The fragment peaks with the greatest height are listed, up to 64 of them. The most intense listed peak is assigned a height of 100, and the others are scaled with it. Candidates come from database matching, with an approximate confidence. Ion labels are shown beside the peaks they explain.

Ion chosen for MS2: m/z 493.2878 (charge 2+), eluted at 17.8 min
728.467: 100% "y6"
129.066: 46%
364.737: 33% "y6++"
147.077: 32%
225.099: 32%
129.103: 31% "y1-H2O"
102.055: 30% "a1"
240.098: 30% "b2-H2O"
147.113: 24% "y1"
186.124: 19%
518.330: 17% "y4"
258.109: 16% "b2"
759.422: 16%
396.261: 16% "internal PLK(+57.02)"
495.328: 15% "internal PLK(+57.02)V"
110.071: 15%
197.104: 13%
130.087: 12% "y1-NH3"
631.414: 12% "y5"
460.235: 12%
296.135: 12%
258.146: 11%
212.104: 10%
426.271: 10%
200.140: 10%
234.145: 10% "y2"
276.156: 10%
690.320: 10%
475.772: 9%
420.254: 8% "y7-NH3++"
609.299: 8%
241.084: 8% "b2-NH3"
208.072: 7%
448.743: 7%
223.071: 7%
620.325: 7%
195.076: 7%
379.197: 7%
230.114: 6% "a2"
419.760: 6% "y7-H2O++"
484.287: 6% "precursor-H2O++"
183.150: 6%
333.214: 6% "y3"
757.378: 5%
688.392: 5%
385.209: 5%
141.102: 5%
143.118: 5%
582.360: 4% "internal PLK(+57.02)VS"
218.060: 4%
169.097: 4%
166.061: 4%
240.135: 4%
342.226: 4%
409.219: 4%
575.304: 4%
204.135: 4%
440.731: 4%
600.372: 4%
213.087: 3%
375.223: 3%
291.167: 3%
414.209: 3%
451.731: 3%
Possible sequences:
- EQPLK(+57.02)VSK	good
Mass error: +0.7 ppm | Explained intensity: 49% | Backbone bonds with an ion: 6 of 7 | Protein: Alpha-1-antiproteinase (SERPINA1, P34955) | Protein positions: 346-353

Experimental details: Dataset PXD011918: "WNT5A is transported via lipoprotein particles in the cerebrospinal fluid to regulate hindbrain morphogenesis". The material is from Rattus norvegicus. Cleavage enzyme: trypsin. The instrument used was LTQ Orbitrap Elite.